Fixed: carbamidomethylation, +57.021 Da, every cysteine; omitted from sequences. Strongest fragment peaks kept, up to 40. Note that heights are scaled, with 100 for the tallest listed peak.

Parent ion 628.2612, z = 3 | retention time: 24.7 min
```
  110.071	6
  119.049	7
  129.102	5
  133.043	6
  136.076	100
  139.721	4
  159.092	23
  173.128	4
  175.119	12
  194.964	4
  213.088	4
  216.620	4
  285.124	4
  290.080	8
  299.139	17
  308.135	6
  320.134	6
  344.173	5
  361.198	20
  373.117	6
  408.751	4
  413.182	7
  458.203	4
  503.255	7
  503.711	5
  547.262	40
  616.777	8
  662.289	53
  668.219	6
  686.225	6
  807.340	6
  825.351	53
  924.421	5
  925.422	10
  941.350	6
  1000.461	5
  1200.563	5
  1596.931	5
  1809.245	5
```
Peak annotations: 133.04 imm C(cam); 136.08 imm Y; 159.09 imm W; 175.12 y1; 290.08 CE internal; 299.14 a2; 344.17 y2-NH3; 361.20 y2; 413.18 y6^2; 547.26 y4; 662.29 y5; 807.34 y6-H2O; 825.35 y6; 924.42 y7; 941.35 b8-H2O
Best match: YYGGQCETVYN[Deamidated]GEWR
ID confidence: 90%
Alternative assignments: none in contention
Chemical formula: C83H111N21O28S
Theoretical neutral mass: 1881.7628 Da
Precursor error: -0.6 ppm
Share of listed intensity explained: 73%
Cleavages seen: 6 of 14
Protein: Complement component C8 alpha chain (C8A, P07357)
Organism: Homo sapiens

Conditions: Proteolysis was carried out with trypsin. The mass spectrometer used for acquisition was Q Exactive.